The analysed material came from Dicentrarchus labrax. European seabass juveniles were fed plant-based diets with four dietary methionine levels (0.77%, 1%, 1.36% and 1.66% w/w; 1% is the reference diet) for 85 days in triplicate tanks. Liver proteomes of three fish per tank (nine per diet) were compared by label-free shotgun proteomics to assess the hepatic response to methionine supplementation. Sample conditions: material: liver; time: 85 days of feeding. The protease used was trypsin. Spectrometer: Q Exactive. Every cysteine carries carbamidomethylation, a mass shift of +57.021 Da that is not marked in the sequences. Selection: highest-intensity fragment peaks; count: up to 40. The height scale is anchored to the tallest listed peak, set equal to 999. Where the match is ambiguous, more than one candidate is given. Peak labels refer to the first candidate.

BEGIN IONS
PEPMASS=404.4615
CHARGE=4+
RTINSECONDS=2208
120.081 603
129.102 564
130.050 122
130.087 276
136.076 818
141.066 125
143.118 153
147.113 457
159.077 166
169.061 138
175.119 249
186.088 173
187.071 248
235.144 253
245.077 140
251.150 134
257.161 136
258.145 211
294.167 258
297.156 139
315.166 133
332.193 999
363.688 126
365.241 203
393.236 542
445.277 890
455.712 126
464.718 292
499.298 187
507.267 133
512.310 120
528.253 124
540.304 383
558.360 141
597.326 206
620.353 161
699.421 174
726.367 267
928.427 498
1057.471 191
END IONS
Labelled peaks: 120.081 [Imm-F]; 129.102 [y1-H2O]; 130.087 [y1-NH3]; 147.113 [y1]; 159.077 [internal-GE-CO]; 169.061 [internal-GE-H2O]; 186.088 [internal-GQ]; 187.071 [internal-GE]; 245.077 [internal-DE]; 257.161 [y2-H2O]; 258.145 [y2-NH3]; 294.167 [b2]; 315.166 [y3-NH3]; 332.193 [y3]; 363.688 [b6++]; 365.241 [a3]; 393.236 [b3]; 445.277 [y4]; 455.712 [b8-H2O++]; 464.718 [b8++]; 512.310 [a4]; 540.304 [b4]; 558.360 [y5]; 597.326 [b5]; 726.367 [b6]; 928.427 [b8]; 1057.471 [b9]
Ranked matches:
1) RHVFGESDELIGQK (firm, 99%)
Elemental formula: C70H111N21O23
Calculated mass: 1613.8162 Da
Explained intensity: 75%
From protein: Triosephosphate isomerase (tpi1b, A0A8P4KHR7)
Residues: 98-111
Organism: Dicentrarchus labrax
Observed mass: 1613.817 Da